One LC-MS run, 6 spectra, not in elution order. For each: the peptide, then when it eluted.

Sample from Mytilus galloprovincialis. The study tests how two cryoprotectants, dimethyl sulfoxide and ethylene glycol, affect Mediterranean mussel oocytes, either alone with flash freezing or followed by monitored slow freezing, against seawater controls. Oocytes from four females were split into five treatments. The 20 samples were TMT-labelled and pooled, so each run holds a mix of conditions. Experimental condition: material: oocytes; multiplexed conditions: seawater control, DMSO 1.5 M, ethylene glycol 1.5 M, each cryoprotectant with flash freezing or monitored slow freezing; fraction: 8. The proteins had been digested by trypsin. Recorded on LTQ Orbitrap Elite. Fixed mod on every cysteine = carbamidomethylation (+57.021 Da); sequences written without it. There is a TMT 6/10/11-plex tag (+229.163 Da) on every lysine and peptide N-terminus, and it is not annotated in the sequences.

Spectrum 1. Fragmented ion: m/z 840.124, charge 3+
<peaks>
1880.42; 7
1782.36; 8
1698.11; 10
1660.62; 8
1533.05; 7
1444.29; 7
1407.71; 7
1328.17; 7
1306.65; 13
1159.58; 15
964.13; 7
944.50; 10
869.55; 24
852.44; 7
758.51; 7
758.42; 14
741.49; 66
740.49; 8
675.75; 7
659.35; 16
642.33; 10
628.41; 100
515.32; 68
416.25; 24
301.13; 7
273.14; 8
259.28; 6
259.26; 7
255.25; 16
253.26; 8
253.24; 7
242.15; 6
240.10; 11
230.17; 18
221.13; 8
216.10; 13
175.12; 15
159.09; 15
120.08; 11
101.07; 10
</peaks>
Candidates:
1) WVLIQQNTFTNWVNEQLR (confident)
Fragment matches:
<peaks>
1880.42; 7 <?>
1782.36; 8 <?>
1698.11; 10 <?>
1660.62; 8 <?>
1533.05; 7 <?>
1444.29; 7 <?>
1407.71; 7 <y11>
1328.17; 7 <?>
1306.65; 13 <?>
1159.58; 15 <y9>
964.13; 7 <?>
944.50; 10 <y7>
869.55; 24 <b5>
852.44; 7 <?>
758.51; 7 <?>
758.42; 14 <y6>
741.49; 66 <b4>
740.49; 8 <?>
675.75; 7 <?>
659.35; 16 <y5>
642.33; 10 <y5-NH3>
628.41; 100 <b3>
515.32; 68 <b2>
416.25; 24 <b1>
301.13; 7 <int. NW>
273.14; 8 <int. NW-CO>
259.28; 6 <?>
259.26; 7 <?>
255.25; 16 <?>
253.26; 8 <?>
253.24; 7 <?>
242.15; 6 <int. IQ>
240.10; 11 <?>
230.17; 18 <whole tag>
221.13; 8 <?>
216.10; 13 <int. NT>
175.12; 15 <y1>
159.09; 15 <imm. W>
120.08; 11 <imm. F>
101.07; 10 <imm. Q>
</peaks>
RT: 197.8 min

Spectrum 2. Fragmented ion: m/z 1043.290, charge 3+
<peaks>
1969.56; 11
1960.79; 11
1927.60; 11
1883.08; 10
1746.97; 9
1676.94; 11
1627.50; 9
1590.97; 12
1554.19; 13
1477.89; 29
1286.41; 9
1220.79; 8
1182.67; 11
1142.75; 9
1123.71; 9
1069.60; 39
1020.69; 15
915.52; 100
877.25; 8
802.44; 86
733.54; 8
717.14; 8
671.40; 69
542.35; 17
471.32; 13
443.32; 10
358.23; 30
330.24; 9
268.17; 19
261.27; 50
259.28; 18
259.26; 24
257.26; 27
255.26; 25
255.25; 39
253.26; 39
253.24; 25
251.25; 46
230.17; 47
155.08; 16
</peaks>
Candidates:
1) QIAEMLPGILNQLGAESLSSLKK (confident)
Fragment matches:
<peaks>
1969.56; 11 <?>
1960.79; 11 <?>
1927.60; 11 <?>
1883.08; 10 <?>
1746.97; 9 <?>
1676.94; 11 <?>
1627.50; 9 <?>
1590.97; 12 <?>
1554.19; 13 <?>
1477.89; 29 <y10>
1286.41; 9 <?>
1220.79; 8 <?>
1182.67; 11 <?>
1142.75; 9 <?>
1123.71; 9 <?>
1069.60; 39 <b8>
1020.69; 15 <y5>
915.52; 100 <b6>
877.25; 8 <?>
802.44; 86 <b5>
733.54; 8 <y2>
717.14; 8 <?>
671.40; 69 <b4>
542.35; 17 <b3>
471.32; 13 <b2>
443.32; 10 <a2>
358.23; 30 <b1>
330.24; 9 <a1>
268.17; 19 <int. LPG>
261.27; 50 <?>
259.28; 18 <?>
259.26; 24 <?>
257.26; 27 <?>
255.26; 25 <?>
255.25; 39 <?>
253.26; 39 <?>
253.24; 25 <?>
251.25; 46 <?>
230.17; 47 <whole tag>
155.08; 16 <int. PG>
</peaks>
RT: 201.6 min

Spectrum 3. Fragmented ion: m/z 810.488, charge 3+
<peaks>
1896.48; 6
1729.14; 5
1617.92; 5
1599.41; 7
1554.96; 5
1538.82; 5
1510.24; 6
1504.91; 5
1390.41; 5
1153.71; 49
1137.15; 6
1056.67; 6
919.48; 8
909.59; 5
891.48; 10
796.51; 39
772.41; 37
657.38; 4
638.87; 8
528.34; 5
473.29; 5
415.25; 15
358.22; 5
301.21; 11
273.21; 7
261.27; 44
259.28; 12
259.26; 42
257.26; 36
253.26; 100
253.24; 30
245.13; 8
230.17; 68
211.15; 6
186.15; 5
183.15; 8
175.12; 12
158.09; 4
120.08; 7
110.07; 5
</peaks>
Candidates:
1) ANIEDFKPFIPLIQGLR (confident)
Fragment matches:
<peaks>
1896.48; 6 <?>
1729.14; 5 <?>
1617.92; 5 <?>
1599.41; 7 <?>
1554.96; 5 <?>
1538.82; 5 <?>
1510.24; 6 <?>
1504.91; 5 <?>
1390.41; 5 <?>
1153.71; 49 <y10>
1137.15; 6 <?>
1056.67; 6 <y9>
919.48; 8 <b6>
909.59; 5 <y8>
891.48; 10 <a6>
796.51; 39 <y7>
772.41; 37 <b5>
657.38; 4 <b4>
638.87; 8 <b7++>
528.34; 5 <b3>
473.29; 5 <y4>
415.25; 15 <b2>
358.22; 5 <int. PFI>
301.21; 11 <b1>
273.21; 7 <a1>
261.27; 44 <?>
259.28; 12 <?>
259.26; 42 <?>
257.26; 36 <?>
253.26; 100 <?>
253.24; 30 <?>
245.13; 8 <?>
230.17; 68 <whole tag>
211.15; 6 <?>
186.15; 5 <?>
183.15; 8 <?>
175.12; 12 <y1>
158.09; 4 <y1-NH3>
120.08; 7 <imm. F>
110.07; 5 <?>
</peaks>
RT: 181.6 min

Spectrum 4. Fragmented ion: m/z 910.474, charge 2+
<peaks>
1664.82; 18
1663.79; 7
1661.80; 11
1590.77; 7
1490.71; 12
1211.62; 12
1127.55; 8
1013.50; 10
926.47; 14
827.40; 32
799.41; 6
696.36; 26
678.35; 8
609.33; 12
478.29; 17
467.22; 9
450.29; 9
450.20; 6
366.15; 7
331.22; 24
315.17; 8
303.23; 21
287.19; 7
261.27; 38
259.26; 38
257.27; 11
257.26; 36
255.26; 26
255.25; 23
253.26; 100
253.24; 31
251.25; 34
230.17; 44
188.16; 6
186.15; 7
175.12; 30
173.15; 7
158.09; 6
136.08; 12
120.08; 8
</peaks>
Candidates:
1) TFMSMVSNLLYER (confident)
Fragment matches:
<peaks>
1664.82; 18 <?>
1663.79; 7 <?>
1661.80; 11 <?>
1590.77; 7 <?>
1490.71; 12 <?>
1211.62; 12 <y10>
1127.55; 8 <b8>
1013.50; 10 <b7>
926.47; 14 <b6>
827.40; 32 <b5>
799.41; 6 <a5>
696.36; 26 <b4>
678.35; 8 <b4-H2O>
609.33; 12 <b3>
478.29; 17 <b2>
467.22; 9 <y3>
450.29; 9 <a2>
450.20; 6 <y3-NH3>
366.15; 7 <int. FMS>
331.22; 24 <b1>
315.17; 8 <int. SNL>
303.23; 21 <a1>
287.19; 7 <?>
261.27; 38 <?>
259.26; 38 <?>
257.27; 11 <?>
257.26; 36 <?>
255.26; 26 <?>
255.25; 23 <?>
253.26; 100 <?>
253.24; 31 <?>
251.25; 34 <?>
230.17; 44 <whole tag>
188.16; 6 <?>
186.15; 7 <?>
175.12; 30 <y1>
173.15; 7 <?>
158.09; 6 <y1-NH3>
136.08; 12 <imm. Y>
120.08; 8 <imm. F>
</peaks>
RT: 193.4 min

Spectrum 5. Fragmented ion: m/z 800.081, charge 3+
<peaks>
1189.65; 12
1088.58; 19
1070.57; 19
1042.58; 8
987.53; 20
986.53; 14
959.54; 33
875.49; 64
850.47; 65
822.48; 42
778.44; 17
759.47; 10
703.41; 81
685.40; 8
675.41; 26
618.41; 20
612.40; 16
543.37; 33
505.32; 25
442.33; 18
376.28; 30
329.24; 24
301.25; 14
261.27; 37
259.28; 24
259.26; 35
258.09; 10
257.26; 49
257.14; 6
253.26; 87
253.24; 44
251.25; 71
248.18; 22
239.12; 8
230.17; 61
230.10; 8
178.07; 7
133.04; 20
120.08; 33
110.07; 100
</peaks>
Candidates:
1) VLTCFHTFCQPCLEK (confident)
Fragment matches:
<peaks>
1189.65; 12 <?>
1088.58; 19 <b7>
1070.57; 19 <b7-H2O>
1042.58; 8 <?>
987.53; 20 <b6>
986.53; 14 <y6-NH3>
959.54; 33 <a6>
875.49; 64 <y5>
850.47; 65 <b5>
822.48; 42 <a5>
778.44; 17 <y4>
759.47; 10 <?>
703.41; 81 <b4>
685.40; 8 <b4-H2O>
675.41; 26 <a4>
618.41; 20 <y3>
612.40; 16 <?>
543.37; 33 <b3>
505.32; 25 <y2>
442.33; 18 <b2>
376.28; 30 <y1>
329.24; 24 <b1>
301.25; 14 <a1>
261.27; 37 <?>
259.28; 24 <?>
259.26; 35 <?>
258.09; 10 <int. PC>
257.26; 49 <?>
257.14; 6 <?>
253.26; 87 <?>
253.24; 44 <?>
251.25; 71 <?>
248.18; 22 <?>
239.12; 8 <int. HT>
230.17; 61 <whole tag>
230.10; 8 <int. PC-CO>
178.07; 7 <?>
133.04; 20 <imm. C(cam)>
120.08; 33 <imm. F>
110.07; 100 <imm. H>
</peaks>
RT: 130.3 min

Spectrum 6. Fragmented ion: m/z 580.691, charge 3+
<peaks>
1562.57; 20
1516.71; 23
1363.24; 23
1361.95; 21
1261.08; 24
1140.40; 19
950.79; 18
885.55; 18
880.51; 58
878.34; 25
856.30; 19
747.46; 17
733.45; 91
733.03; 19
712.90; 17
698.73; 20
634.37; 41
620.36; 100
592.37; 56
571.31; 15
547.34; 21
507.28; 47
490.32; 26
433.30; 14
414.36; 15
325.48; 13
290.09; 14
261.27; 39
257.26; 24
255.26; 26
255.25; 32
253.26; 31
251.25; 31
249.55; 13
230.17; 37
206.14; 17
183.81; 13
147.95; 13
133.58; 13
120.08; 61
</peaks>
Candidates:
1) YNLIFLLSGGGK (confident)
Fragment matches:
<peaks>
1562.57; 20 <?>
1516.71; 23 <?>
1363.24; 23 <?>
1361.95; 21 <?>
1261.08; 24 <?>
1140.40; 19 <?>
950.79; 18 <?>
885.55; 18 <?>
880.51; 58 <b5>
878.34; 25 <?>
856.30; 19 <?>
747.46; 17 <y6>
733.45; 91 <b4>
733.03; 19 <?>
712.90; 17 <?>
698.73; 20 <?>
634.37; 41 <y5>
620.36; 100 <b3>
592.37; 56 <a3>
571.31; 15 <?>
547.34; 21 <y4>
507.28; 47 <b2>
490.32; 26 <y3>
433.30; 14 <y2>
414.36; 15 <?>
325.48; 13 <?>
290.09; 14 <?>
261.27; 39 <?>
257.26; 24 <?>
255.26; 26 <?>
255.25; 32 <?>
253.26; 31 <?>
251.25; 31 <?>
249.55; 13 <?>
230.17; 37 <whole tag>
206.14; 17 <?>
183.81; 13 <?>
147.95; 13 <?>
133.58; 13 <?>
120.08; 61 <imm. F>
</peaks>
RT: 183.1 min